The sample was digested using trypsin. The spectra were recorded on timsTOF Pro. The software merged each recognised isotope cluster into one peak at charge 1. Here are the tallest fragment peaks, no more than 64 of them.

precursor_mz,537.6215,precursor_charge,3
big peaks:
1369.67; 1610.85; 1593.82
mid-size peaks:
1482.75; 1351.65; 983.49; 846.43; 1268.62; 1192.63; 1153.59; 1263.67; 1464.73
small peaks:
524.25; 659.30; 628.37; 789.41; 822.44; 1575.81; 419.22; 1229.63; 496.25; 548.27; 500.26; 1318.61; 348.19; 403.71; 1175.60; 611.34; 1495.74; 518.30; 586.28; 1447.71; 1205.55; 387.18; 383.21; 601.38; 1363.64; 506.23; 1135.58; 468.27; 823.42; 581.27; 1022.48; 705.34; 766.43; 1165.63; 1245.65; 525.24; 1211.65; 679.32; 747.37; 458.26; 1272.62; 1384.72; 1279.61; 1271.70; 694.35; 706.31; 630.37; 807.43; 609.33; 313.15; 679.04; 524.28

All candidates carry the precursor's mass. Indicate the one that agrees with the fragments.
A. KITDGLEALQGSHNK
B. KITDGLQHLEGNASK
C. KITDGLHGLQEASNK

C (KITDGLHGLQEASNK).

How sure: 99%
Peak annotations: 348.19 = y3+; 383.21 = b7++; 387.18 = int(ITDG); 419.22 = y4+; 458.26 = b4+; 468.27 = b9++; 548.27 = y5+; 611.34 = b6-NH3+; 628.37 = b6+; 659.30 = y6-NH3+; 789.41 = y7+; 822.44 = b8+; 846.43 = y8+; 983.49 = y9+; 1135.58 = y11-H2O+; 1153.59 = y11+; 1175.60 = b11-NH3+; 1192.63 = b11+; 1245.65 = b12-H2O+; 1263.67 = b12+; 1268.62 = y12+; 1351.65 = y13-H2O+; 1369.67 = y13+; 1447.71 = b14-NH3+; 1464.73 = b14+; 1482.75 = y14+; 1610.85 = prec+